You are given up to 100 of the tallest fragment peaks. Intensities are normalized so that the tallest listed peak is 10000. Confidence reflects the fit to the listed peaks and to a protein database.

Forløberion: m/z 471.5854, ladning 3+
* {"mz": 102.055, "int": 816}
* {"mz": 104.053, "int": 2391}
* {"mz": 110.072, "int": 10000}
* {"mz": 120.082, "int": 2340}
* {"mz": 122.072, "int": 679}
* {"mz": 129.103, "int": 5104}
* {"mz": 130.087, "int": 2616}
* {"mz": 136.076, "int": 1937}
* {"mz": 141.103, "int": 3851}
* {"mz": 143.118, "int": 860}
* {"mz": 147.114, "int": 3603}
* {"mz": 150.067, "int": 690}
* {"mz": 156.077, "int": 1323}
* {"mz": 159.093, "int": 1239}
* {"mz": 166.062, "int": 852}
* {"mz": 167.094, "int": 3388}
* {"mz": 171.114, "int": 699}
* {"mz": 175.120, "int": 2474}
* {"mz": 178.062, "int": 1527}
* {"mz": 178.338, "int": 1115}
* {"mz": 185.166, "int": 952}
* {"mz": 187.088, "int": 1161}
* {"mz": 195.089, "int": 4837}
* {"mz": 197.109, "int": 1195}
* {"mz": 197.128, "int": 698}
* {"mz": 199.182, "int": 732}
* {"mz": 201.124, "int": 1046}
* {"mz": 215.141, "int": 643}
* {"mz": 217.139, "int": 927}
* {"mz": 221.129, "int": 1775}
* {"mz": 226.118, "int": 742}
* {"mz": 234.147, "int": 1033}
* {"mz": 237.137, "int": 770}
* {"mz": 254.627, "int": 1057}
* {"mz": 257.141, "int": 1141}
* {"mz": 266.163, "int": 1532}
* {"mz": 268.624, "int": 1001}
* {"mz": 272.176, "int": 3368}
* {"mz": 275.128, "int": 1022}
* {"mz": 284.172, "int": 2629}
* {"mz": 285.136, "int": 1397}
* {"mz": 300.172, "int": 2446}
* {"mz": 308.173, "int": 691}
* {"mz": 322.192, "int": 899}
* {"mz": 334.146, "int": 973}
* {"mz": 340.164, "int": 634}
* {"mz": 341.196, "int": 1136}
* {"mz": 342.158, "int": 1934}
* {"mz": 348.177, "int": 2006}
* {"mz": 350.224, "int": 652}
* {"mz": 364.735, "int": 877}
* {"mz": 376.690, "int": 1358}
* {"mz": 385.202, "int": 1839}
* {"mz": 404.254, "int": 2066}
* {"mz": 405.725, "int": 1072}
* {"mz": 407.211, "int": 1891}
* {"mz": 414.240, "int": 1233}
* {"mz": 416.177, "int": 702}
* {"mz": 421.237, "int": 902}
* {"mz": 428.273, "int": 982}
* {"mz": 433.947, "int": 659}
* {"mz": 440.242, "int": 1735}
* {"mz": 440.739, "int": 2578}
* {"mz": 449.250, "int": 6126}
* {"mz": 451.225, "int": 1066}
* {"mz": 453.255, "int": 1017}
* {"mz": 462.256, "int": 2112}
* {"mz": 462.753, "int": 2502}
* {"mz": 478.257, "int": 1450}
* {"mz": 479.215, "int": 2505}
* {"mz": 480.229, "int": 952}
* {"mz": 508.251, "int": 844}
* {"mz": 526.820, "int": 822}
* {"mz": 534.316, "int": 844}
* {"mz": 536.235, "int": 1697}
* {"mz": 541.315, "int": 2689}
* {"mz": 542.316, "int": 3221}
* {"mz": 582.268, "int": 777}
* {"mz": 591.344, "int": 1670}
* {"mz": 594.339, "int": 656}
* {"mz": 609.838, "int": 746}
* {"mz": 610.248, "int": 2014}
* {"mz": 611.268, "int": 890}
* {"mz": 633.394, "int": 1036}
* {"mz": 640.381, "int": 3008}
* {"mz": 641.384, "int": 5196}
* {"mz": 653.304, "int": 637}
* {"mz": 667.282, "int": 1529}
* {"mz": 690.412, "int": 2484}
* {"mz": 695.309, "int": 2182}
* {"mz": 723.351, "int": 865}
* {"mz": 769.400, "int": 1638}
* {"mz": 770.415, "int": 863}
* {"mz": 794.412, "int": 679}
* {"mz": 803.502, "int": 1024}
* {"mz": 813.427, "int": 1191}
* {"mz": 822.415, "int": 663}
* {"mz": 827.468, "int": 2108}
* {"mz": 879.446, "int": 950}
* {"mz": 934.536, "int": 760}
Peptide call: GHFHMIVIH(+57.02)HK
Confidence: 0.65
Lower-ranked matches: GHFHMIVIHH(+57.02)K (0.10)
The fragments leave the site open.
Precursor neutral mass: 1411.734 Da
Annotated peaks for the first candidate:
m/z 104.053: imm. M
m/z 110.072: imm. H
m/z 120.082: imm. F
m/z 129.103: y(1)-H2O
m/z 130.087: y(1)-NH3
m/z 147.114: y(1)
m/z 167.094: a(2)
m/z 195.089: b(2)
m/z 266.163: y(2)-H2O
m/z 284.172: y(2)
m/z 342.158: b(3)
m/z 416.177: internal FHM
m/z 451.225: a(4)
m/z 478.257: y(3)
m/z 479.215: b(4)
m/z 582.268: a(5)
m/z 591.344: y(4)
m/z 609.838: y(9)++
m/z 610.248: b(5)
m/z 690.412: y(5)
m/z 723.351: b(6)
m/z 803.502: y(6)
m/z 822.415: b(7)
m/z 934.536: y(7)

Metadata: Sample organism: Homo sapiens. The sample: material: sperm; extract: acid-extracted protamines, gel bands of protamine 1 and 2. Peptides were produced with trypsin as the protease. These spectra were measured on Orbitrap Fusion Lumos.